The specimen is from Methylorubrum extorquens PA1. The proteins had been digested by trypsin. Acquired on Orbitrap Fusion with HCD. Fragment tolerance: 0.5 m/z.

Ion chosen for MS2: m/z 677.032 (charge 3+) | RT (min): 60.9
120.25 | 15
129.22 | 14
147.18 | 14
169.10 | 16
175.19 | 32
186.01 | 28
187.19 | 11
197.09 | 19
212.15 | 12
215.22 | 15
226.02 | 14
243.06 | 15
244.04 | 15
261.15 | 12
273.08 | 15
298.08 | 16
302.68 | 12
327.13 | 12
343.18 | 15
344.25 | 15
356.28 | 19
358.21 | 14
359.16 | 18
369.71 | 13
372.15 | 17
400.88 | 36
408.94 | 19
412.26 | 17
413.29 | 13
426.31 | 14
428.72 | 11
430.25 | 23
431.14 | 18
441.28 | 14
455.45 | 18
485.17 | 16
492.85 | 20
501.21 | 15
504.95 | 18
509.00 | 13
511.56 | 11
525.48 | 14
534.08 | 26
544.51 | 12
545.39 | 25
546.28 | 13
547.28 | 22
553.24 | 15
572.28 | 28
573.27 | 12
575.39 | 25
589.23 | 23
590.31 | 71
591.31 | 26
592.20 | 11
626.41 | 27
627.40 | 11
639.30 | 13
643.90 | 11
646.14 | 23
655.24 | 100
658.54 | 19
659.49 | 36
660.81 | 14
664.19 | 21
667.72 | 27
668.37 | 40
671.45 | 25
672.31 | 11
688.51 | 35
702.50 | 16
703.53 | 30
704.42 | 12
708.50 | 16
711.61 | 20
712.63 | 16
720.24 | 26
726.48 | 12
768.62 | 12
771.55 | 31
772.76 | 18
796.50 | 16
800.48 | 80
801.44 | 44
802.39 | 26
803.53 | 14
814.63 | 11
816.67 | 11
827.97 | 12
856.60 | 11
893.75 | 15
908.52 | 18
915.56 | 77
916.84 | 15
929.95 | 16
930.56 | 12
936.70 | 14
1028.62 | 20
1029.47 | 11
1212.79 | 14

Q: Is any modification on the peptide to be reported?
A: No modifications to list.

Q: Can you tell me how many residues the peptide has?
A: Residue count: 18.

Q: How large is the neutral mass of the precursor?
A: 2028.074 Da [(m/z − 1.00728) × 3].

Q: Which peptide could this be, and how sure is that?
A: GFLRDNPDIANKIEASIR (confidence 0.99)

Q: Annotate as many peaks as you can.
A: 800.48 is b(7), 915.56 is b(8), 801.44 is b(7) 13C, 400.88 is b(7)^2, 688.51 is y(6), 175.19 is y(1), 575.39 is y(5), 664.19 is y(12)^2, 1028.62 is b(9), 120.25 is immonium F, 930.56 is y(8), 827.97 is b(15)^2, 1029.47 is b(9) 13C, 856.60 is y(15)^2, 816.67 is y(7)

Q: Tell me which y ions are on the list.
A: y1, y5, y6, y7, y8, y12 and y15.